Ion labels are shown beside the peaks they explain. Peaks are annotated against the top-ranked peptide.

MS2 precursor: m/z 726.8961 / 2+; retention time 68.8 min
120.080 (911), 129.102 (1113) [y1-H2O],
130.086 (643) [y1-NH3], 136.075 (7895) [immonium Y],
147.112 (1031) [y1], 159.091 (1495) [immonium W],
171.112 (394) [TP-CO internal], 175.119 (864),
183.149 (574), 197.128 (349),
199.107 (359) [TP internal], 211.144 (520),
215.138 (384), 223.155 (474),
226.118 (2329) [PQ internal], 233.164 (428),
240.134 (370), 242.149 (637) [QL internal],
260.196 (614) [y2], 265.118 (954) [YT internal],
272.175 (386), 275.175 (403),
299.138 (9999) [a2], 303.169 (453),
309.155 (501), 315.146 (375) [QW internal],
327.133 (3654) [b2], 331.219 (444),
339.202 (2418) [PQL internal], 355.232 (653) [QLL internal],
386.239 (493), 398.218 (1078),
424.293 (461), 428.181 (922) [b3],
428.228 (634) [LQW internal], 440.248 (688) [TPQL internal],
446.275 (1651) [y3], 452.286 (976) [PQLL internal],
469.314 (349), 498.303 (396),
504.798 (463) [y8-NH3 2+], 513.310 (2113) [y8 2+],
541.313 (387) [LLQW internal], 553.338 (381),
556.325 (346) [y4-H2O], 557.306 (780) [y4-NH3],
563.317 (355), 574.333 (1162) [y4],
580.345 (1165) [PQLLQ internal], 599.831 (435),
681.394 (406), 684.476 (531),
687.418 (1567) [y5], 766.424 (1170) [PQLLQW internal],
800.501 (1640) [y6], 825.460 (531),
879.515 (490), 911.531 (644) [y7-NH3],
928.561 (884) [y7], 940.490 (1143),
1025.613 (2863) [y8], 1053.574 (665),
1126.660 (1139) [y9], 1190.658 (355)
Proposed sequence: YYTPQLLQWLK
ID confidence: 99%
Could also be: none in contention
PTMs: none; Precursor mass error: -2.5 ppm; Taxon: Homo sapiens; Order not fixed by the main ion series: none

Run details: The sample derives from Homo sapiens. Sample details: clinical group: histologically normal; time: adult; material: monocytes; extract: basic reversed-phase peptide fractionation; method: basic reversed-phase fractionation, LTQ Orbitrap Elite; fraction: 06. The fragmentation method was HCD.